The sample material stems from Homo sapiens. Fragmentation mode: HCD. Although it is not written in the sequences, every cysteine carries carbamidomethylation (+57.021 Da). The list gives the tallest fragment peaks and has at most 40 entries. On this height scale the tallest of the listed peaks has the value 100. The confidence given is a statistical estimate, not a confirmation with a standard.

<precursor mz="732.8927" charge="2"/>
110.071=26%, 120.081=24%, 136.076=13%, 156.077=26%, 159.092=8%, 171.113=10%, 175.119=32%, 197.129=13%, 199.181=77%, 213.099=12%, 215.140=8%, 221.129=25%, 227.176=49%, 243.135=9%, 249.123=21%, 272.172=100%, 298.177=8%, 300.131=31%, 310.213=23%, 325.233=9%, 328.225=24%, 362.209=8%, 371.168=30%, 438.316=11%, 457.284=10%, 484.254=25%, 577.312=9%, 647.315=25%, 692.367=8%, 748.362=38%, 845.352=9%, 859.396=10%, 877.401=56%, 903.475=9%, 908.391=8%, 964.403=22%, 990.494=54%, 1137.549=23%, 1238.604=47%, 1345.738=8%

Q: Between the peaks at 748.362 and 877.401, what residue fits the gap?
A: For a gap of 129.039, the match is glutamate (E), with residue mass 129.043.

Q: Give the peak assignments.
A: 156.077: y1; 213.099: y2; 300.131: y3; 371.168: y4; 484.254: y5; 647.315: y6; 748.362: y7; 877.401: y8; 990.494: y9; 1137.549: y10; 1238.604: y11; 227.176: b2; 328.225: b3; 859.396: y8-H2O; 310.213: b3-H2O; 457.284: b4-H2O; 199.181: a2; 197.129: internal LT-H2O; 215.140: internal LT; 221.129: internal TF-CO; 243.135: internal LE; 249.123: internal TF; 362.209: internal LTF; 110.071: immonium H; 120.081: immonium F; 136.076: immonium Y

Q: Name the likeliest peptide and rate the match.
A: ILTFLETYLASGH (confidence 99%)

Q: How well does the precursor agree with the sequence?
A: The theoretical value, m/z 732.8903, yields a relative error of +3.3 ppm.

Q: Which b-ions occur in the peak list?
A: b2 and b3.

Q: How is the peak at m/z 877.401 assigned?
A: The identity of the m/z 877.401 peak is y8: the last 8 residues (ETYLASGH), charge 1+.

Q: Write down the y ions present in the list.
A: y1, y2, y3, y4, y5, y6, y7, y8, y9, y10 and y11.